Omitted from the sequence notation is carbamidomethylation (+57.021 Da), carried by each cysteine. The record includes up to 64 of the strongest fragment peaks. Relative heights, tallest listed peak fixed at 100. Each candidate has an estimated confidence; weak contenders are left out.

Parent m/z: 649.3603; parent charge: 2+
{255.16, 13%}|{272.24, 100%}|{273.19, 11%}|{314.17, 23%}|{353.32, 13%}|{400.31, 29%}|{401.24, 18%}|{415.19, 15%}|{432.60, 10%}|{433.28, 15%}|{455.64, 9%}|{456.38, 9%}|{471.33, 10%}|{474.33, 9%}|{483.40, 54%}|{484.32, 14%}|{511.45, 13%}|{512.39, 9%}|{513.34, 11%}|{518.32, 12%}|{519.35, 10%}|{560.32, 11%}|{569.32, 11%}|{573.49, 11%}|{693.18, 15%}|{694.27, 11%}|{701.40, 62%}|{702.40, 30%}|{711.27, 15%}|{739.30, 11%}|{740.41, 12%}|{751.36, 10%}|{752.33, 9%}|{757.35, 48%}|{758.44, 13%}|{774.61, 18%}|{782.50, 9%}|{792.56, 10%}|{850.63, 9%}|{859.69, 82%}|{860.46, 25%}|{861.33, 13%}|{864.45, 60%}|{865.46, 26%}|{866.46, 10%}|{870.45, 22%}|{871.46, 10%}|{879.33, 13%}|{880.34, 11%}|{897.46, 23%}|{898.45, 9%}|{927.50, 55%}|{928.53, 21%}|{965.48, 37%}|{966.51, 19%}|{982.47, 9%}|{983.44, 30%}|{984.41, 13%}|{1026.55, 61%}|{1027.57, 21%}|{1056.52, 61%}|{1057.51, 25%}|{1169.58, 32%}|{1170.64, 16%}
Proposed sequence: KLEGLQVEEPR - 99%
Molecular formula: C56H96N16O19
Monoisotopic mass: 1296.7038 Da
Mass error: +1.8 ppm
Protein match: SAM-dependent methyltransferase (B9G79_02965, A0A1Z3N556)
Neutral mass: 1296.706 Da
Peak identities: y2-NH3 (255.16); y2 (272.24); a4 (400.31); y3 (401.24); a7 or y6-NH3 (740.41); b7-NH3 (751.36); y6 (757.35); y6 isotope (758.44); y7 (870.45); y7 isotope (871.46); b8 (897.46); b8 isotope (898.45); y8 (927.50); y8 isotope (928.53); b9 (1026.55); b9 isotope (1027.57); y9 (1056.52); y9 isotope (1057.51); y10 (1169.58); y10 isotope (1170.64)

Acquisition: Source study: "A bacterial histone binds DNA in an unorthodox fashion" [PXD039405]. Sample conditions: organism: Bdellovibrio bacteriovorus; material: cells; extract: sucrose gradient top fraction (soluble cytosolic proteins); method: LTQ Orbitrap Velos, CID, 120 min stepped gradient. The proteins underwent trypsin digestion. Precursors were fragmented using CID. Expect fragment mass errors of up to 0.5 m/z.